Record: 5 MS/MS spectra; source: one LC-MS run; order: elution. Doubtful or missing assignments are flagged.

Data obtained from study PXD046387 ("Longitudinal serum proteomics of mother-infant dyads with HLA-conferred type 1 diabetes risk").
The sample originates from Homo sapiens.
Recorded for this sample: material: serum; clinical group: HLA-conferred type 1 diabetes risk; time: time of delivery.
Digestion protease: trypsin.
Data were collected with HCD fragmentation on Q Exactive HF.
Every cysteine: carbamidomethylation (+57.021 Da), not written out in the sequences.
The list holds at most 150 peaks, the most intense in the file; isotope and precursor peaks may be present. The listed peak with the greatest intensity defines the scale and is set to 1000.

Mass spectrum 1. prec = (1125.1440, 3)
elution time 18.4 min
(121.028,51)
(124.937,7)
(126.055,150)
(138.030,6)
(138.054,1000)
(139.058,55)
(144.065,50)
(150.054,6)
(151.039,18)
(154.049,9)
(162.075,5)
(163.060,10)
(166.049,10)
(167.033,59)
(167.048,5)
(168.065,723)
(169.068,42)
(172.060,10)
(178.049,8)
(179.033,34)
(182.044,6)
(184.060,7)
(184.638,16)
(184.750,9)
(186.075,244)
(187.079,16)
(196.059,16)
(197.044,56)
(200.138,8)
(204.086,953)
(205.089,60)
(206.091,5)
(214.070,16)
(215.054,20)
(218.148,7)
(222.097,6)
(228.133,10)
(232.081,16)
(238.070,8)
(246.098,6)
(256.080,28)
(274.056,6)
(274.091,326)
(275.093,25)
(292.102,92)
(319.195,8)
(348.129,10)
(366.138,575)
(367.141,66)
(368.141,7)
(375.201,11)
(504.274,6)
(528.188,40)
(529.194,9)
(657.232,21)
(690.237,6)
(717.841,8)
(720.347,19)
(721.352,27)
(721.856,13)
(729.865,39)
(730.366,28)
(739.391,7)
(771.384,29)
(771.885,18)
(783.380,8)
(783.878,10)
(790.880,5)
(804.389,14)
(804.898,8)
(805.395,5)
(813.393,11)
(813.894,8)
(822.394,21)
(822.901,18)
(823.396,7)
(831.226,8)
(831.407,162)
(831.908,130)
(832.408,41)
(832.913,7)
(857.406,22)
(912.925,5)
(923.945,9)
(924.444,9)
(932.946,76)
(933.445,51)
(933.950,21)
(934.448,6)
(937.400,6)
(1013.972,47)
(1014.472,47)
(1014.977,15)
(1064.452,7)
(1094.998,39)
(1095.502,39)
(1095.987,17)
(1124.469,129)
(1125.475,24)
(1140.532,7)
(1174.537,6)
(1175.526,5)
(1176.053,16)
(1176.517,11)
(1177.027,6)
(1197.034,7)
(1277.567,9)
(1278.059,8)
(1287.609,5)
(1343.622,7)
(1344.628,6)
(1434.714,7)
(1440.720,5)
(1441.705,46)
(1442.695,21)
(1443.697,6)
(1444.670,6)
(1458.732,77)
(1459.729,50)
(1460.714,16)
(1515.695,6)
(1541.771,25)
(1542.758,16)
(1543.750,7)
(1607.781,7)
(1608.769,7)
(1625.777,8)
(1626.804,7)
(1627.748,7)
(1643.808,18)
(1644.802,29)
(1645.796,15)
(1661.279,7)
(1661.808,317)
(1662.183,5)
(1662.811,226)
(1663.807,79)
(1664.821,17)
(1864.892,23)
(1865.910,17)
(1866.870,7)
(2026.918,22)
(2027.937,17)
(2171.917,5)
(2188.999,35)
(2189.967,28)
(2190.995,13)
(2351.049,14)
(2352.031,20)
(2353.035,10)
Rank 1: none found
Observed mass: 3372.410 Da

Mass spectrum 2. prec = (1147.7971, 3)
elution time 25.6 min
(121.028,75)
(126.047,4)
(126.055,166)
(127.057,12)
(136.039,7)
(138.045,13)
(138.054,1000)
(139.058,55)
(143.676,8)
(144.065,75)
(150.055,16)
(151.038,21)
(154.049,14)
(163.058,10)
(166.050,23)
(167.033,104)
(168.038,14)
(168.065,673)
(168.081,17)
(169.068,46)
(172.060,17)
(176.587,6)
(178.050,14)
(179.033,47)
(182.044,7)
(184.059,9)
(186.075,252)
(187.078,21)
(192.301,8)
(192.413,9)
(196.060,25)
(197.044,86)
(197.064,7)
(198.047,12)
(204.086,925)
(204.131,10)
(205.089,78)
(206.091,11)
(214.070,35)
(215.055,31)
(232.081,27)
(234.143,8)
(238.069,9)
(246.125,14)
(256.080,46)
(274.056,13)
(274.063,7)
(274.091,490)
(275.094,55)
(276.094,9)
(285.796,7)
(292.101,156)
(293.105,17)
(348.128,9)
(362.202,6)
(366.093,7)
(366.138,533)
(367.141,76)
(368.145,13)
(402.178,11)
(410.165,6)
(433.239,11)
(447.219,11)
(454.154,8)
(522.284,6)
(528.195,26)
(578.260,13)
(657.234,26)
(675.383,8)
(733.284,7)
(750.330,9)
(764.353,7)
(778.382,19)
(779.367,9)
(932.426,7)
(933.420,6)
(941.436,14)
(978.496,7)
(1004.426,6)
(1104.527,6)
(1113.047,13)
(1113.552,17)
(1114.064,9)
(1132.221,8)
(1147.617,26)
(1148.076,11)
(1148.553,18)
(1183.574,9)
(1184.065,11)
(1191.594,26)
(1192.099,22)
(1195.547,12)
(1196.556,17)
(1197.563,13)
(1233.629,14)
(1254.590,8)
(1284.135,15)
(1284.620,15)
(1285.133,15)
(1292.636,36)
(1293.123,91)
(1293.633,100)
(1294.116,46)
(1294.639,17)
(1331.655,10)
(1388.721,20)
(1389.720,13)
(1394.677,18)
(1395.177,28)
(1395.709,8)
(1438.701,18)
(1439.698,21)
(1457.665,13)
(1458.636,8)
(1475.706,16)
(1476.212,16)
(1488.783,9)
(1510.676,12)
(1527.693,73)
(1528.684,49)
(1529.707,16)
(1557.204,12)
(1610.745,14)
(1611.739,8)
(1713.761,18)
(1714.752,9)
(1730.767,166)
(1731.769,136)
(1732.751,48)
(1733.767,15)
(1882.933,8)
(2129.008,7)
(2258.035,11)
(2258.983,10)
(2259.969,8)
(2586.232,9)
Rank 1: CIQAN(HexNAc4Hex5NeuAc1)YSLMENGK
Conf.: 0.90
Molecular formula: C136H221N23O75S2 | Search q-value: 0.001 | Observed mass: 3440.369 Da | Order taken from the database: C1-Q3, A4-N5, S7-L8, E10-K13
Fragment matches:
y4 447.219
y5 +M 578.260
y7 +SL 778.382
y8 +Y 941.436
b3 +CIQ 402.178
a2 246.125
HexNAc fragment 138.054
HexNAc fragment 144.065
HexNAc-2H2O 168.065
HexNAc-H2O 186.075
HexNAc 204.086
NeuAc-H2O 274.091
NeuAc 292.101
HexHexNAc 366.138
Hex2HexNAc 528.195
HexHexNAcNeuAc 657.234
Y0 1527.693
Y1 1730.767
HexNAc fragment 13C 139.058
HexNAc-2H2O 13C 169.068
HexNAc-H2O 13C 187.078
HexNAc 13C 205.089
HexNAc 13C2 206.091
NeuAc-H2O 13C 275.094
NeuAc 13C 293.105
HexHexNAc 13C 367.141
HexHexNAc 13C2 368.145
Y0 13C 1528.684
Y1 13C 1731.769

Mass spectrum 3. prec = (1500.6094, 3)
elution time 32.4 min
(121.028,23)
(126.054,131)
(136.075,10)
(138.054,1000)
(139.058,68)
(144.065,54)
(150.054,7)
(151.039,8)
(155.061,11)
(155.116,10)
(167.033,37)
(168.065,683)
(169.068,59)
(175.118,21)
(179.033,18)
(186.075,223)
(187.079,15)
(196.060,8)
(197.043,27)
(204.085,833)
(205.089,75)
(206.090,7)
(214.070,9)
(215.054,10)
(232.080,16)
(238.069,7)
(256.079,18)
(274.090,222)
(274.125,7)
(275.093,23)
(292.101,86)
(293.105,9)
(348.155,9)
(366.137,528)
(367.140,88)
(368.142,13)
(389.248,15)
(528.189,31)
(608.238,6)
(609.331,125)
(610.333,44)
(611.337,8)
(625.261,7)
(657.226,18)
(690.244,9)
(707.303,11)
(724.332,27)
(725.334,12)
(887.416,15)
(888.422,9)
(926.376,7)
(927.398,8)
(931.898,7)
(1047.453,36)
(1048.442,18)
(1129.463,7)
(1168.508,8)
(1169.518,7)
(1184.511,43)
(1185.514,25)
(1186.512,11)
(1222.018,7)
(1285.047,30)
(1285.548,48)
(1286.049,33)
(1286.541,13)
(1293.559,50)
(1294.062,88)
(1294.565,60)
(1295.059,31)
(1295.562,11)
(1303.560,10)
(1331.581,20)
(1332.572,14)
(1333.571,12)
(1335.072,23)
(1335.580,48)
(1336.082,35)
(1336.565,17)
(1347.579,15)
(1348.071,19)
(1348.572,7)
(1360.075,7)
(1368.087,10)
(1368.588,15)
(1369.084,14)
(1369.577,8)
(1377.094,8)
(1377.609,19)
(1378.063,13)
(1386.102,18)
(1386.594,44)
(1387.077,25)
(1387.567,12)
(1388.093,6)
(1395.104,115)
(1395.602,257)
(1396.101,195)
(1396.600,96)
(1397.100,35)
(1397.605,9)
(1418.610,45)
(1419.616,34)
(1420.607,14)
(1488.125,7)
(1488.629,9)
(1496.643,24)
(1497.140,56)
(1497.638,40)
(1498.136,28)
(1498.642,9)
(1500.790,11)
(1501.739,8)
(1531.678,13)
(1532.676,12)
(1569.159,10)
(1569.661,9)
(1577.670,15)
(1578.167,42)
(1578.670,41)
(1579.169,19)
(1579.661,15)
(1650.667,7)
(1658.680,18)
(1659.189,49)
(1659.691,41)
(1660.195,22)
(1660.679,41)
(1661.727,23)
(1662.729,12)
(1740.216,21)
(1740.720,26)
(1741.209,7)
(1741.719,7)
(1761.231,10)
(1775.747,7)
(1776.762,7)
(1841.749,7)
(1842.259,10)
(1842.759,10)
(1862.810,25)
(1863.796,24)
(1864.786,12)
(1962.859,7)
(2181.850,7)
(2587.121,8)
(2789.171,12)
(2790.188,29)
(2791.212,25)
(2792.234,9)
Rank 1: SPYYN(HexNAc4Hex5NeuAc1)VSDEISFHCYDGYTLR
Conf.: 0.90
Molecular formula: C189H279N33O91S | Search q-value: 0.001 | Observed mass: 4498.806 Da | Order taken from the database: S1-V6, S7-E9, Y15-D16, G17-Y18, T19-L20
Fragment matches:
y1 +R 175.118
y3 +TL 389.248
y5 +GY 609.331
y7 +YD 887.416
y8 +C 1047.453
y9 +H 1184.511
y10 +F 1331.581
y11 +S 1418.610
y12 +I 1531.678
y15 +SDE 1862.810
b6 724.332
b6-NH3 707.303
HexNAc fragment 138.054
HexNAc fragment 144.065
HexNAc-2H2O 168.065
HexNAc-H2O 186.075
HexNAc 204.085
NeuAc-H2O 274.090
NeuAc 292.101
HexHexNAc 366.137
Hex2HexNAc 528.189
HexHexNAcNeuAc 657.226
Y0²⁺ 1293.559
Y1²⁺ 1395.104
Y2²⁺ 1496.643
Y3²⁺ 1577.670
Y4²⁺ 1658.680
Y1 2789.171
Imm-Y 136.075
HexNAc fragment 13C 139.058
HexNAc-2H2O 13C 169.068
HexNAc-H2O 13C 187.079
HexNAc 13C 205.089
HexNAc 13C2 206.090
NeuAc-H2O 13C 275.093
NeuAc 13C 293.105
HexHexNAc 13C 367.140
HexHexNAc 13C2 368.142
y5 13C 610.333
y5 13C2 611.337
b6 13C 725.334
y7 13C 888.422
y9 13C 1185.514
y9 13C2 1186.512
Y0²⁺ 13C 1294.062
Y0²⁺ 13C2 1294.565
Y0²⁺ 13C3 1295.059
Y1²⁺ 13C 1395.602
Y1²⁺ 13C2 1396.101
Y1²⁺ 13C3 1396.600
y11 13C 1419.616
Y2²⁺ 13C 1497.140
Y2²⁺ 13C2 1497.638
Y2²⁺ 13C3 1498.136
y12 13C 1532.676
Y3²⁺ 13C 1578.167
Y3²⁺ 13C2 1578.670
Y3²⁺ 13C3 1579.169
Y4²⁺ 13C 1659.189
Y4²⁺ 13C2 1659.691
Y4²⁺ 13C3 1660.195
Y1 13C 2790.188
Y1 13C2 2791.212
Y1 13C3 2792.234

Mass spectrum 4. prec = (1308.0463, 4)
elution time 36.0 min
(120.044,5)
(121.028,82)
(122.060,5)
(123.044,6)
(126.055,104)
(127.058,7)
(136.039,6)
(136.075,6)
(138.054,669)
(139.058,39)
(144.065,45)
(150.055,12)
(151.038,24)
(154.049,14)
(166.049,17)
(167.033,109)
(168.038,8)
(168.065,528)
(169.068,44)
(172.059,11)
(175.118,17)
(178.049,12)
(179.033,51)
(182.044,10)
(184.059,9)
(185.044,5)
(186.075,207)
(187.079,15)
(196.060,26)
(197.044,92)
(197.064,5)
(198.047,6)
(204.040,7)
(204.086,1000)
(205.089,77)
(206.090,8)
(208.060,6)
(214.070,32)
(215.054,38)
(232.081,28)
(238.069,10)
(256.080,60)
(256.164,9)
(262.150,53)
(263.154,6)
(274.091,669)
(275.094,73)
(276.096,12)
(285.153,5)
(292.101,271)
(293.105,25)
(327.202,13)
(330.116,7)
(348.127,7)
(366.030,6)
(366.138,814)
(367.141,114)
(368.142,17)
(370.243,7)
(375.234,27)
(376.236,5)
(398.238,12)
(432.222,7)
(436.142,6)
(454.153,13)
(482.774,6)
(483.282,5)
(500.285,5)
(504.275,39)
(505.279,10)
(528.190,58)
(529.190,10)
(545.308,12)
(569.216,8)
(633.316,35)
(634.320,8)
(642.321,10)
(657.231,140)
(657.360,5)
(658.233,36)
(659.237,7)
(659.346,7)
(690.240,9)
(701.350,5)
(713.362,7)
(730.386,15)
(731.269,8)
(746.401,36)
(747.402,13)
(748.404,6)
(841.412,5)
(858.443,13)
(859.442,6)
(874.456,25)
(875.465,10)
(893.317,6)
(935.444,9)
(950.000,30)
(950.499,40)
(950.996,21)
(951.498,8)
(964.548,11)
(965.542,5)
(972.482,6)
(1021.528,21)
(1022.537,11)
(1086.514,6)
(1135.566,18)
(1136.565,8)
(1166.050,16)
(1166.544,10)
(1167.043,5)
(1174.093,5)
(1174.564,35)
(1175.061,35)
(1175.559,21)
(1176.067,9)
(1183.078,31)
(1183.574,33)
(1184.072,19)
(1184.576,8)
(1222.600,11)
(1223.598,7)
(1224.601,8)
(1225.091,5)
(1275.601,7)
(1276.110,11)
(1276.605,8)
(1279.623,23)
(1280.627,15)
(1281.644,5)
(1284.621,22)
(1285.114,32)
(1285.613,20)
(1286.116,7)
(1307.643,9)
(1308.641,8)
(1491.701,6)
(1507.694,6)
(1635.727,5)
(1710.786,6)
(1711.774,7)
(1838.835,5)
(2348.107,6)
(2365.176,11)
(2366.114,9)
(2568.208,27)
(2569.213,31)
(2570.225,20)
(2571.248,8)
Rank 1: AALAAFNAQNNGSNFQLEEISR plus an N-glycan near 2864 Da; its composition is open
Conf.: 0.90
Observed mass: 5228.156 Da
Fragment matches:
y1 +R 175.118
y2 +S 262.150
y3 +I 375.234
y4 +E 504.275
y5 +E 633.316
y6 +L 746.401
y7 +Q 874.456
y8 +F 1021.528
y9 +N 1135.566
y10 +S 1222.600
y11 +G 1279.623
b4 327.202
b5 +A 398.238
b6 +F 545.308
b8 +NA 730.386
b9 +Q 858.443
a5 370.243
HexNAc fragment 138.054
HexNAc fragment 144.065
HexNAc-2H2O 168.065
HexNAc-H2O 186.075
HexNAc 204.086
HexHexNAc 366.138
Hex2HexNAc 528.190
Y0²⁺ 1183.078
Y1²⁺ 1284.621
Y1 2568.208
int(ALA) 256.164
HexNAc fragment 13C 139.058
HexNAc-2H2O 13C 169.068
HexNAc-H2O 13C 187.079
HexNAc 13C 205.089
HexNAc 13C2 206.090
y2 13C 263.154
HexHexNAc 13C 367.141
HexHexNAc 13C2 368.142
y3 13C 376.236
y4 13C 505.279
Hex2HexNAc 13C 529.190
y5 13C 634.320
y6 13C 747.402
y6 13C2 748.404
b9 13C 859.442
y7 13C 875.465
y8 13C 1022.537
y9 13C 1136.565
Y0²⁺ 13C 1183.574
Y0²⁺ 13C2 1184.072
Y0²⁺ 13C3 1184.576
y10 13C 1223.598
y10 13C2 1224.601
y11 13C 1280.627
Y1²⁺ 13C 1285.114
Y1²⁺ 13C2 1285.613
Y1²⁺ 13C3 1286.116
Y1 13C 2569.213
Y1 13C2 2570.225
Y1 13C3 2571.248

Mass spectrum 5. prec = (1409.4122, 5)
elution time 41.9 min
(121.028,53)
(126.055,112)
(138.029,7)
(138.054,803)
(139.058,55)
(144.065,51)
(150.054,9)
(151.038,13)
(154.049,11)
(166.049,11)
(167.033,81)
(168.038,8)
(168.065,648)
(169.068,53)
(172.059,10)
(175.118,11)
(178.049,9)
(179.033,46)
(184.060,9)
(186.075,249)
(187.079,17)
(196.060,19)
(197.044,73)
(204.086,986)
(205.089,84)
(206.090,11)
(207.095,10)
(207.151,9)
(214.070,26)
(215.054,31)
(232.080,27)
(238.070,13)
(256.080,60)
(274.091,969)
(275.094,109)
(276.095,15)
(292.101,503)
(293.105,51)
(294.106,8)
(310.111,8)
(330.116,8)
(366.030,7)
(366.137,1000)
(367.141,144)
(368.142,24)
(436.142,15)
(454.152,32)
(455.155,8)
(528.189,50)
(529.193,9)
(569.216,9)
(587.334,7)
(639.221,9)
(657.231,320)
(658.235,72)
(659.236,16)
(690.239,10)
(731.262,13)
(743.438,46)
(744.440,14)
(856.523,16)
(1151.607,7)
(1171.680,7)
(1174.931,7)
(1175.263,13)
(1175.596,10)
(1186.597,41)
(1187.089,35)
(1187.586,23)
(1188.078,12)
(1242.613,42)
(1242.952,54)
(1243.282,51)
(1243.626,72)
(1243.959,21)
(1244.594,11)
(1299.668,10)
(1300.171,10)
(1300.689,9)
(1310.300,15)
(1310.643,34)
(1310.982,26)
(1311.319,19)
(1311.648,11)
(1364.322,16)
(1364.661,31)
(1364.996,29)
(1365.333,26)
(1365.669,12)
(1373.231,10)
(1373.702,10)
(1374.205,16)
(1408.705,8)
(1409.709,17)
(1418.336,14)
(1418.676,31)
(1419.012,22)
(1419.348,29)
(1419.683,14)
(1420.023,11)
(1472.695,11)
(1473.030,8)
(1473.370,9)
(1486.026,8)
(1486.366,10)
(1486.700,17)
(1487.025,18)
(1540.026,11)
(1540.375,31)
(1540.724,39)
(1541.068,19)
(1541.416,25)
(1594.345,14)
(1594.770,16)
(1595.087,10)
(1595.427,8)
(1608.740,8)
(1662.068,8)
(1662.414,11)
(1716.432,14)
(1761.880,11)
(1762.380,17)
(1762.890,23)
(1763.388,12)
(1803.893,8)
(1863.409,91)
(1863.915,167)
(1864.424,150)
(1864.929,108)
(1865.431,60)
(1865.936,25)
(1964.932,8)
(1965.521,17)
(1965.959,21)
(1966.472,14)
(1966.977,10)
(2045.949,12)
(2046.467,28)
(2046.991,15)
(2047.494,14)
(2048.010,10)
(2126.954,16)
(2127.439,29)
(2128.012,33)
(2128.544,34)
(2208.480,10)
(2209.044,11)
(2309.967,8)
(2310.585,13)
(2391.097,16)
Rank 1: no reliable match
Observed mass: 7042.025 Da